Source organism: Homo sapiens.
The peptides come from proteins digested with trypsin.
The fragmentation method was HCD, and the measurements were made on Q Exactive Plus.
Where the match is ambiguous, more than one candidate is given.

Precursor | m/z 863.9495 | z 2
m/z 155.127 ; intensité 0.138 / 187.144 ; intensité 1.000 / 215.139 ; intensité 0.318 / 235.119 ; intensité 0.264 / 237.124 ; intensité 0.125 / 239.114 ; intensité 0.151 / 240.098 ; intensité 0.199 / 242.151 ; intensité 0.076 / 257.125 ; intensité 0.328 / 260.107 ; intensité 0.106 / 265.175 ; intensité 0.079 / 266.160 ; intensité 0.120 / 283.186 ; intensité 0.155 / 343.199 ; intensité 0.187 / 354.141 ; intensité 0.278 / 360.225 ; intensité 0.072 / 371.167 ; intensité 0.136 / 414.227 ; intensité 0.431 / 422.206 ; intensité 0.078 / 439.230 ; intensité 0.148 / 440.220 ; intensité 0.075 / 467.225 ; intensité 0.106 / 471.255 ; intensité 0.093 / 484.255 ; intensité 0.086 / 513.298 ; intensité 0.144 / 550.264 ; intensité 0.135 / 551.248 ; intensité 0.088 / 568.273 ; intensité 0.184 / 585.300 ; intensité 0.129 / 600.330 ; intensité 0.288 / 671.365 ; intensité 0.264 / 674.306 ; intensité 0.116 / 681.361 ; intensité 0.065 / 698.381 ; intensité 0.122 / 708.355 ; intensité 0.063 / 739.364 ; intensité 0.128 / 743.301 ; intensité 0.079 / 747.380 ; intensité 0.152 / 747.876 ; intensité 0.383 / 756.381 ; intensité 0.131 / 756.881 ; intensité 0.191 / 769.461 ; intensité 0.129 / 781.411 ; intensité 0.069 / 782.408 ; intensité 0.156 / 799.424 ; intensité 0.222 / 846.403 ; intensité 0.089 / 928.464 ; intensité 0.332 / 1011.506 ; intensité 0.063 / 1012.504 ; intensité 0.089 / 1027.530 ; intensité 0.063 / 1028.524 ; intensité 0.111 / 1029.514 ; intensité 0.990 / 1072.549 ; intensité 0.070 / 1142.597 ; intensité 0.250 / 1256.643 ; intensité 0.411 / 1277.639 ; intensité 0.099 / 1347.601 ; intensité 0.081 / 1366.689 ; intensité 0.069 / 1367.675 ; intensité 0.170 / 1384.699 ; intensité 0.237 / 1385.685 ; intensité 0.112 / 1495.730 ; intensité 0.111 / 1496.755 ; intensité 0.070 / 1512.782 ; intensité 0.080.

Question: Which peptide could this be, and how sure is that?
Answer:
1. TIQQNITEQASVMQK[Label:13C(6)15N(2)] (prob. 99%)

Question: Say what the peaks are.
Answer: 155.127 [y1+], 283.186 [y2+], 414.227 [y3+], 513.298 [y4+], 600.330 [y5+], 671.365 [y6+], 1029.514 [y9+], 1142.597 [y10+], 1256.643 [y11+], 1384.699 [y12+], 756.881 [y13++], 215.139 [b2+], 343.199 [b3+], 471.255 [b4+], 585.300 [b5+], 698.381 [b6+], 799.424 [b7+], 928.464 [b8+], 265.175 [y2-H2O+], 266.160 [y2-NH3+], 1011.506 [y9-H2O+], 1366.689 [y12-H2O+], 1367.675 [y12-NH3+], 1495.730 [y13-NH3+], 747.876 [y13-H2O++], 568.273 [b5-NH3+], 681.361 [b6-NH3+], 782.408 [b7-NH3+], 187.144 [a2+], 242.151 [internal IQ], 257.125 [internal QQ], 260.107 [internal MQ], 371.167 [internal QQN], 484.255 [internal IQQN]

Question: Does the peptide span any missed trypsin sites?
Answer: Missed sites: 0.

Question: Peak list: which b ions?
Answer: b2, b3, b4, b5, b6, b7 and b8.

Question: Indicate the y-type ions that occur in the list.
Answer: y1, y2, y3, y4, y5, y6, y9, y10, y11, y12 and y13.